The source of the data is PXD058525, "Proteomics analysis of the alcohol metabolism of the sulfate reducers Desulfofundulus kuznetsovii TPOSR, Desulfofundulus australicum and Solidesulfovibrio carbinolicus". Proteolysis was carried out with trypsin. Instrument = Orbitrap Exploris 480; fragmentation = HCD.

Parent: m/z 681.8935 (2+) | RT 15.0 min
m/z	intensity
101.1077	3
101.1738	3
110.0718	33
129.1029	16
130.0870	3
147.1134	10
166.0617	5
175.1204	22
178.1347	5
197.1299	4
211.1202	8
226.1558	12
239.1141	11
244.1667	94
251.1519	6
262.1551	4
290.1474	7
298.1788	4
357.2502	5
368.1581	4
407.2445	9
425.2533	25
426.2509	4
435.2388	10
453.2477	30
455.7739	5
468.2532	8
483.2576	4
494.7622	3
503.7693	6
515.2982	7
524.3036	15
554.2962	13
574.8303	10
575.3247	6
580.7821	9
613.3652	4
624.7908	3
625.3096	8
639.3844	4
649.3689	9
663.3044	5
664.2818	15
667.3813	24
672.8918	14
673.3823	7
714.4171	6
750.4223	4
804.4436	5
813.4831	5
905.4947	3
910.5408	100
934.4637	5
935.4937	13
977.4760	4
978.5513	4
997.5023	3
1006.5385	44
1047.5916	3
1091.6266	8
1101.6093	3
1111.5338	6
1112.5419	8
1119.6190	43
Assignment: LTTHPVTGQALPK [0.99]
PTMs: none
Formula: C61H103N17O18
Calculated monoisotopic mass: 1361.7667 Da
Mass error: +4.2 ppm
Explained intensity: 78%
Bonds covered: 10 of 12
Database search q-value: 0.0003
Assigned peaks:
101.1077	3	Imm-K
101.1738	3	unknown
110.0718	33	Imm-H
129.1029	16	y1-H2O
130.0870	3	y1-NH3
147.1134	10	y1
166.0617	5	unknown
175.1204	22	unknown
178.1347	5	unknown
197.1299	4	b2-H2O
211.1202	8	internal TH-CO
226.1558	12	y2-H2O
239.1141	11	internal TH
244.1667	94	y2
251.1519	6	unknown
262.1551	4	unknown
290.1474	7	unknown
298.1788	4	b3-H2O
357.2502	5	y3
368.1581	4	unknown
407.2445	9	y8^2
425.2533	25	a4
426.2509	4	unknown
435.2388	10	b4-H2O
453.2477	30	b4
455.7739	5	y9^2
468.2532	8	b9^2
483.2576	4	internal PVTGQ
494.7622	3	b10-H2O^2
503.7693	6	b10^2
515.2982	7	y10-H2O^2
524.3036	15	y10^2
554.2962	13	internal PVTGQA
574.8303	10	y11^2
575.3247	6	unknown
580.7821	9	unknown
613.3652	4	y6
624.7908	3	unknown
625.3096	8	unknown
639.3844	4	unknown
649.3689	9	b6
663.3044	5	unknown
664.2818	15	unknown
667.3813	24	unknown
672.8918	14	prec-H2O^2
673.3823	7	prec-NH3^2
714.4171	6	y7
750.4223	4	b7
804.4436	5	unknown
813.4831	5	y8
905.4947	3	unknown
910.5408	100	y9
934.4637	5	unknown
935.4937	13	b9
977.4760	4	unknown
978.5513	4	unknown
997.5023	3	unknown
1006.5385	44	b10
1047.5916	3	y10
1091.6266	8	a11
1101.6093	3	b11-H2O
1111.5338	6	unknown
1112.5419	8	unknown
1119.6190	43	b11